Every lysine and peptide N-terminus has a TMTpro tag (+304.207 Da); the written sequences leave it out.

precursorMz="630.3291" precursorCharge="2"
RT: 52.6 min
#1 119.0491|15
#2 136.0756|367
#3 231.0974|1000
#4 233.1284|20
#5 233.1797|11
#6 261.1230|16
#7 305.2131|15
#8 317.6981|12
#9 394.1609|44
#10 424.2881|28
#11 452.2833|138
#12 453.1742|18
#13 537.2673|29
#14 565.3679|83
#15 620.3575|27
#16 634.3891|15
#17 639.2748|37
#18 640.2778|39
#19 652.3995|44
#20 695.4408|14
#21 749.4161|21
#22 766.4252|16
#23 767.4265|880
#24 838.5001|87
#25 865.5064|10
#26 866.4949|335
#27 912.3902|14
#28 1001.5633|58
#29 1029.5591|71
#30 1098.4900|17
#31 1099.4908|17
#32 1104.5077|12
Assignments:
mz,ion
136.0756,imm(Y)
231.0974,y2
233.1284,int(YP-CO)
261.1230,int(YP)
305.2131,cleaved tag
394.1609,y3
424.2881,a1
452.2833,b1
565.3679,b2
634.3891,b3-H2O
652.3995,b3
749.4161,b4-H2O
767.4265,b4
838.5001,a5
866.4949,b5
1001.5633,a6
1029.5591,b6
Sequences that fit:
1. FLSDVYPD | 99%
Modifications: only the fixed ones; Molecular formula: C53[13C]7H87N9[15N]2O18; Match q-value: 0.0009; Protein match: Propionyl-CoA carboxylase alpha chain, mitochondrial (Pcca, Q91ZA3); Neutral mass: 1258.644 Da; Stretches of unproven order: P7-D8

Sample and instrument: The sample material stems from Mus musculus. Peptides were generated by digestion with trypsin. The fragments were produced by HCD.